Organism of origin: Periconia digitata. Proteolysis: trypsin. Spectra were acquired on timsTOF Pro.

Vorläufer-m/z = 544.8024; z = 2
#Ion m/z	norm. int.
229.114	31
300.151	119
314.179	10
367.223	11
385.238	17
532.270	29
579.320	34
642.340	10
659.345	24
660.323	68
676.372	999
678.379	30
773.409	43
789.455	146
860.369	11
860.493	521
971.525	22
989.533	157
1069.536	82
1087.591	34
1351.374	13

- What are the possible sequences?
  VEALPQIYR - confident

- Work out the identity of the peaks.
    676.372 y5
  860.493 y7
  989.533 y8
  789.455 y6
  300.151 b3
  579.320 y4
  229.114 b2
  659.345 y5-NH3
  971.525 y8-H2O

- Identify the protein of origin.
  Band 7 domain-containing protein (PDIGIT_LOCUS8175, A0A9W4UIV3), residues 206 to 214.

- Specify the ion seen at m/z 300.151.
  At m/z 300.151: b3, corresponding to the first 3 residues (VEA), charge 1+.